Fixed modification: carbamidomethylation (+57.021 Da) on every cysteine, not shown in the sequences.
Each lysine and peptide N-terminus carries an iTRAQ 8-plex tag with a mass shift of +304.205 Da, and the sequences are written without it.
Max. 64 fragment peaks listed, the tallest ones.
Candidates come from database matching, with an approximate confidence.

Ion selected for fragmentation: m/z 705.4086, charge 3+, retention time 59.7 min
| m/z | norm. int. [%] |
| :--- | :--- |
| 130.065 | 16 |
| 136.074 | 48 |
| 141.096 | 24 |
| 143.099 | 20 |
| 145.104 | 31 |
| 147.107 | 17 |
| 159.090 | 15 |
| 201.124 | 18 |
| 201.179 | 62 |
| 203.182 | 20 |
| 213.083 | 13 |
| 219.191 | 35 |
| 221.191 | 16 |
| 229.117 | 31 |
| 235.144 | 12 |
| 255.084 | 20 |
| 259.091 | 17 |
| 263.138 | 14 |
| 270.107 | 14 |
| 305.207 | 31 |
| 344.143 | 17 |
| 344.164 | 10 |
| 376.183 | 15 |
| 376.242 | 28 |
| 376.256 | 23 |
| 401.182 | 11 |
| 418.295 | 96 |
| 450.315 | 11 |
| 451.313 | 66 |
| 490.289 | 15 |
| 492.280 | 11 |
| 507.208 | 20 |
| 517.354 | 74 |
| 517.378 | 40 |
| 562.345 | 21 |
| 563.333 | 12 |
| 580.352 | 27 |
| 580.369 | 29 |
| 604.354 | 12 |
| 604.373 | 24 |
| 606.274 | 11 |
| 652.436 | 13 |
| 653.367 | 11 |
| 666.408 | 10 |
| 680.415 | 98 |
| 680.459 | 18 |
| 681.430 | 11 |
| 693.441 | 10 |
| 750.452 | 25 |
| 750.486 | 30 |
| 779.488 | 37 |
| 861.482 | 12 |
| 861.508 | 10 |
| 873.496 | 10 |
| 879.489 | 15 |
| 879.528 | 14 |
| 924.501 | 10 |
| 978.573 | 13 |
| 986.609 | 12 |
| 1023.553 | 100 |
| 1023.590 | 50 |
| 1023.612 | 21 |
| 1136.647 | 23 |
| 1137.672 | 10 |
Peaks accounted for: y1 at 451.313, y2 at 580.369, y3 at 693.441, y4 at 750.452, y5 at 879.489, y6 at 978.573, b1 at 418.295, b2 at 517.354, b3 at 680.415, b4 at 779.488, b6 at 1023.553, b7 at 1136.647, y2-H2O at 562.345, y2-NH3 at 563.333, y5-H2O at 861.508, a3 at 652.436, internal VED at 344.143, internal YVED at 507.208, imm Y at 136.074, intact tag at 305.207
Likeliest peptide: IVYVEDIVEGLEK, very high
Modified residues: only the fixed ones
Formula: C83[13C]14H160N20[15N]2O29
Precursor neutral mass: 2113.204 Da
Order not shown by the fragments: E5-D6

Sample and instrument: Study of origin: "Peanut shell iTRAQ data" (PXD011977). organism=Arachis hypogaea. Experimental condition: run type: fraction series; material: shell; extract: high-pH reversed-phase peptide fraction; itraq channels: mixed treatment conditions. Digestion enzyme: trypsin. Acquisition instrument: TripleTOF 5600.